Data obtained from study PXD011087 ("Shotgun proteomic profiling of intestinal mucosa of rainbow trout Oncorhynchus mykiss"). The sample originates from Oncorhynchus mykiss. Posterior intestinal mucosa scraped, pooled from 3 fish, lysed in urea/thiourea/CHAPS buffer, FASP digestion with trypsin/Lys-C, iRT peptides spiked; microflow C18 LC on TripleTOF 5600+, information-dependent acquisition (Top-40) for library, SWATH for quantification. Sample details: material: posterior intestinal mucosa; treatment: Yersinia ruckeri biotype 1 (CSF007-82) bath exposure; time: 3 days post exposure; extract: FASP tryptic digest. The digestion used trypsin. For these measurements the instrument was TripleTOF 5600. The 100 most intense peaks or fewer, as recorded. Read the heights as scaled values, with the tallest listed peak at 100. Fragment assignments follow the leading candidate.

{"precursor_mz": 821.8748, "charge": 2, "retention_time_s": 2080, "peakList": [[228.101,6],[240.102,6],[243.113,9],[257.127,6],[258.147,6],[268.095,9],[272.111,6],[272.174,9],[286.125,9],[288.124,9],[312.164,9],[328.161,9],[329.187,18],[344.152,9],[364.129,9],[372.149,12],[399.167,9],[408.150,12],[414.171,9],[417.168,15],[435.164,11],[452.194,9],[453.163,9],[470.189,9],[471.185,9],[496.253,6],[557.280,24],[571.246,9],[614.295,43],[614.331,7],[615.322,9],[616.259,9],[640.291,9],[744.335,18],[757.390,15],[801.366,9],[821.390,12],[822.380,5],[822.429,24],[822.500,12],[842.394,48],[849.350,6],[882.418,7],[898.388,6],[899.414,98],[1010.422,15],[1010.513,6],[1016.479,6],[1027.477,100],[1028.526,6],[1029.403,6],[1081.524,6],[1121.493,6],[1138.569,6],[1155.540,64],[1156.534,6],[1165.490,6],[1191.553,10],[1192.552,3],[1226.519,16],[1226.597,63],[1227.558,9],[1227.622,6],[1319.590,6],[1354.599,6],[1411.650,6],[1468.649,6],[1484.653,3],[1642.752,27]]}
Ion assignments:
272.174	y2
312.164	y3-17
328.161	int QAQ
329.187	y3
399.167	b5-18
417.168	b5
470.189	b6-18
471.185	b6-17
557.280	y5
614.295	y6
616.259	b7
744.335	b8
842.394	y8
898.388	b10
899.414	y9
1027.477	y10
1155.540	y11
1156.534	y11 13C
1165.490	b13-18
1226.597	y12
1411.650	y14
1468.649	b16
Putative peptide: SSGGQAQQGPMGPMGPR, probability 99%
Calculated monoisotopic mass: 1641.7352 Da; Intensity explained: 58%; Bonds covered: 12 of 16; Precursor neutral mass: 1641.735 Da; Residues the ladder does not order: S1-G3, G4-Q5, P13-M14